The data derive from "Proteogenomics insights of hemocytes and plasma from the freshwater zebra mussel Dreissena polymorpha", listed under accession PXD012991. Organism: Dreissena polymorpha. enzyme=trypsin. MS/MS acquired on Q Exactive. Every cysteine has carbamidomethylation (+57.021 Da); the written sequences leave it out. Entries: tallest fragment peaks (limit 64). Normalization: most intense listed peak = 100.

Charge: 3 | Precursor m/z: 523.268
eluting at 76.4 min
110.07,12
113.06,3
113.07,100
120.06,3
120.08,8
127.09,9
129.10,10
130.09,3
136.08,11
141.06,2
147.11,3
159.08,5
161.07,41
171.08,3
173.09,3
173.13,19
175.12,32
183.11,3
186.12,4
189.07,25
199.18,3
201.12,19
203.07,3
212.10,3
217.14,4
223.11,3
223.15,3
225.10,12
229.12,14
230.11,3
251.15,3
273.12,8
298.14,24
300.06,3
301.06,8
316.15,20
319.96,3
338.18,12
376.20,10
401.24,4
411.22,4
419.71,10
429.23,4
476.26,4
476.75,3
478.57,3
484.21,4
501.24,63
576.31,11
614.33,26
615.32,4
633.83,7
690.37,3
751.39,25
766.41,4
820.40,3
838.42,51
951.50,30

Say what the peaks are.
110.07 H immonium | 161.07 a2 | 173.13 int. SI-28 | 175.12 y1 | 183.11 int. SI-18 | 189.07 b2 | 201.12 int. SI | 203.07 int. DS | 212.10 int. PN | 223.15 int. HL-28 | 225.10 int. SH | 229.12 int. LD | 251.15 int. HL | 273.12 y2-17 | 298.14 int. LDS-18 | 316.15 int. LDS | 338.18 int. ISH | 376.20 y6^2 | 401.24 int. SIIS | 419.71 y7^2 | 429.23 int. LDSI | 476.26 y8^2 | 484.21 y4-17 | 501.24 y4 | 576.31 y10^2 | 614.33 y5 | 633.83 y11^2 | 690.37 y12^2 | 751.39 y6 | 820.40 y7-18 | 838.42 y7 | 951.50 y8

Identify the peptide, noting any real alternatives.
{"GMLDSIISHLPNDR": 0.99}

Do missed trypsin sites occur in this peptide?
Missed cleavages: none.

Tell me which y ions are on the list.
y1, y4, y5, y6, y7, y8, y10, y11 and y12.